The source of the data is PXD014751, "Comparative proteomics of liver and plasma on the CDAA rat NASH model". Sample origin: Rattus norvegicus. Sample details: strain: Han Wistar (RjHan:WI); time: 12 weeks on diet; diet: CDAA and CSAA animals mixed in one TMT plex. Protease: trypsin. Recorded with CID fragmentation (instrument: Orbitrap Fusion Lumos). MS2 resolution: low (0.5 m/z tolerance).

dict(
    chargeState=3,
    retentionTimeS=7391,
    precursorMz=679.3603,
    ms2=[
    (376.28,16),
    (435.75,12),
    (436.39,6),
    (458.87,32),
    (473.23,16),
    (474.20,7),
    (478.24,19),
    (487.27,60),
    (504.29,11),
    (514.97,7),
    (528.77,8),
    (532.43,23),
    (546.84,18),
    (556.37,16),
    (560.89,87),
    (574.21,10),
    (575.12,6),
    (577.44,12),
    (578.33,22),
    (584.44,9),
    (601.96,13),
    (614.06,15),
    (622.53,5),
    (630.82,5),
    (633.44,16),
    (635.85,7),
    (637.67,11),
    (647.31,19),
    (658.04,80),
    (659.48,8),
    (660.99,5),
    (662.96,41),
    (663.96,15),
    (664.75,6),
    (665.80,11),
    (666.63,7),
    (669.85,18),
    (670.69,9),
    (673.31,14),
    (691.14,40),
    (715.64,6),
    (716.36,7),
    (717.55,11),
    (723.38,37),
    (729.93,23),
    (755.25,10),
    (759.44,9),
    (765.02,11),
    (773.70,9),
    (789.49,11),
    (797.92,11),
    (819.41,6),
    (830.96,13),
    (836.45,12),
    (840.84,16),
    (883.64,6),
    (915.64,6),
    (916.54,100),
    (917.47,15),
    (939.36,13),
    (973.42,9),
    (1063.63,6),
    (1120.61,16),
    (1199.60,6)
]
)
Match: (+229.16)-MQVM(+15.99)THFPGAISDK(+229.16) (50%) / (+229.16)-M(+15.99)QVMTHFPGAISDK(+229.16) (45%)
The fragments leave the site open.
Source protein: D-beta-hydroxybutyrate dehydrogenase, mitochondrial (Bdh1, P29147)
Taxon: Rattus norvegicus
Ions assigned for the first candidate:
916.54: y7
560.89: b7^2+
487.27: b6^2+
458.87: y7^2+
532.43: y8^2+
729.93: b11^2+
578.33: y3
1120.61: b7
376.28: y1
917.47: y7 iso1
830.96: b13^2+
836.45: b5
637.67: b9^2+
973.42: b6
1063.63: y8
1199.60: b8-H2O